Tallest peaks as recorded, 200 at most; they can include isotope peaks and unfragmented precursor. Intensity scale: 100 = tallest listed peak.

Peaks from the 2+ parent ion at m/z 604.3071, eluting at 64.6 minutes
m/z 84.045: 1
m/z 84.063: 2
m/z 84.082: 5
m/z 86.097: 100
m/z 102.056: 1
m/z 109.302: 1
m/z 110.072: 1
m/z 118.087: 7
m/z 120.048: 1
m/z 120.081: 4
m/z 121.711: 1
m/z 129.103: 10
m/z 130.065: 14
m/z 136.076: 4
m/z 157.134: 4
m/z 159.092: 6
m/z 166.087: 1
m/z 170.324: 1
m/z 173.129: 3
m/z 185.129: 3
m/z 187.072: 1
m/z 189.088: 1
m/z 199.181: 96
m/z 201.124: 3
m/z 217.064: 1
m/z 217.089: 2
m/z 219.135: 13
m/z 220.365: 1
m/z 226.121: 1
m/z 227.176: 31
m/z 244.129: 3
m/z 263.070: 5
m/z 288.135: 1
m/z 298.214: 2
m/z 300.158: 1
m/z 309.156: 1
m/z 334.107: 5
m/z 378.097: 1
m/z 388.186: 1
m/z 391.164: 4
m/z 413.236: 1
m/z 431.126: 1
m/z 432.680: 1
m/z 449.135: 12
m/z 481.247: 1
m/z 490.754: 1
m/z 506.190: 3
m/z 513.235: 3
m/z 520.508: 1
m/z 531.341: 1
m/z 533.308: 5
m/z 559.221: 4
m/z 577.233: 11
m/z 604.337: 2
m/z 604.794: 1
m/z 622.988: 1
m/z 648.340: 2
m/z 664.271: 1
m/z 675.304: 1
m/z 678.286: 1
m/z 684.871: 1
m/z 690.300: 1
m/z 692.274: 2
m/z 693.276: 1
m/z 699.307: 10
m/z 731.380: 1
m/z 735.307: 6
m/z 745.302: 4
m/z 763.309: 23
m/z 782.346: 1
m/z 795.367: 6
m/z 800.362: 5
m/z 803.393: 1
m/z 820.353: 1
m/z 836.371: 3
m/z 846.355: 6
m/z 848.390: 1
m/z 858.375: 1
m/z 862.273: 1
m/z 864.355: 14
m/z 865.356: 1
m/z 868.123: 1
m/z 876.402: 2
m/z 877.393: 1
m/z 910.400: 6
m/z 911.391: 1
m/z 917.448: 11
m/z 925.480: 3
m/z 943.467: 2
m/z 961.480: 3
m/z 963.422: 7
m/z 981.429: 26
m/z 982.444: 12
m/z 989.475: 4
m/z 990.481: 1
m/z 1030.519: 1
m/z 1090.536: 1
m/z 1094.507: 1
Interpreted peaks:
84.082  K-NH3 immonium
86.097  L/I immonium
118.087  y1
157.134  int IA-CO
159.092  W immonium
185.129  int IA
187.072  int AD
199.181  a2
201.124  y2-H2O
219.135  y2
227.176  b2
244.129  int DK
263.070  int DM(ox)
288.135  int WT
298.214  b3
300.158  int IAD
334.107  int ADM(ox)
378.097  int DM(ox)D
391.164  int M(ox)DK
413.236  b4
449.135  int ADM(ox)D
506.190  int DM(ox)DK
533.308  y4
648.340  y5
675.304  b6
795.367  y6
803.393  b7
910.400  y7
925.480  b8-CH4SO
961.480  a8
963.422  y8-H2O
981.429  y8
989.475  b8
990.481  b8 M+1
1030.519  y9-CH4SO
1090.536  b9
1094.507  y9
First choice: IIADM(ox)DKWTV
Estimated confidence: 0.99
Alternatives: none
Modifications: oxidation on M5 | Formula: C54H86N12O17S | Precursor error: +3.5 ppm | Matched intensity: 66% | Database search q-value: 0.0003

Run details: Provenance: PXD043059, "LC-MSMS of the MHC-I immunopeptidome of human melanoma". In terms of species, the sample is from Homo sapiens. Conditions of this sample: extract: MHC class I immunoprecipitated peptides. The peptides were measured without protease digestion. Run on orbitrap.